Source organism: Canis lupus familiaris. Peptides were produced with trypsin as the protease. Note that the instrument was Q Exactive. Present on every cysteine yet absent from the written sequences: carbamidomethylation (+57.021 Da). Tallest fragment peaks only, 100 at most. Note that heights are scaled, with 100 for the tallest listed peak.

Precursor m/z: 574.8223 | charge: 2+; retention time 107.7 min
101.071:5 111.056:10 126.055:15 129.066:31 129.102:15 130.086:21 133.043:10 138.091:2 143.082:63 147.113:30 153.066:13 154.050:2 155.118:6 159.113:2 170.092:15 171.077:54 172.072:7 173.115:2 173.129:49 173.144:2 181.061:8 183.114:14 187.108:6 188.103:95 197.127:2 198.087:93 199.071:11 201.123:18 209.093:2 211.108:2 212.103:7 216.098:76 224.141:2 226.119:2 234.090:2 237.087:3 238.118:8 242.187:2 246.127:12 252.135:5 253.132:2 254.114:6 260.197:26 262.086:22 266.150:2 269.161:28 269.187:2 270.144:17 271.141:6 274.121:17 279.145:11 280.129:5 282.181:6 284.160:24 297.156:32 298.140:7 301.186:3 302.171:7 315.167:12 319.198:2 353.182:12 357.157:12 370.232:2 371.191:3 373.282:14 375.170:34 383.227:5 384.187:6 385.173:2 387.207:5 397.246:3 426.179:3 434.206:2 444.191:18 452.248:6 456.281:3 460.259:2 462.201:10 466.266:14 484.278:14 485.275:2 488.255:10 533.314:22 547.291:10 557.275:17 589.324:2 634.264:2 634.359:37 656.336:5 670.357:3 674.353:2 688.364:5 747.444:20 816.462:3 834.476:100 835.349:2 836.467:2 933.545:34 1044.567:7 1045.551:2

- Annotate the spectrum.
  129.102 y1-H2O
130.086 y1-NH3
133.043 imm(C(cam))
147.113 y1
159.113 internal VS-CO
173.129 internal TV-CO
183.114 internal TV-H2O
187.108 internal VS
188.103 a2
198.087 b2-H2O
199.071 b2-NH3
201.123 internal TV
216.098 b2
234.090 internal TC-CO
242.187 y2-H2O
246.127 internal CL-CO
260.197 y2
262.086 internal TC
274.121 internal CL
284.160 internal SLT-H2O
297.156 b3-H2O
298.140 b3-NH3
302.171 internal SLT
315.167 b3
357.157 internal LTC-H2O
373.282 y3
375.170 internal LTC
384.187 b4-H2O
385.173 b4-NH3
387.207 internal CLI
462.201 internal SLTC
488.255 internal LTCL
533.314 y4
634.359 y5
747.444 y6
816.462 y7-H2O
834.476 y7
933.545 y8

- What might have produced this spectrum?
  NTVSLTCLIK
How sure: almost certain

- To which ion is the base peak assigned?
  Peak at m/z 834.476, assigned y7: the last 7 residues (SLTCLIK), charge 1+.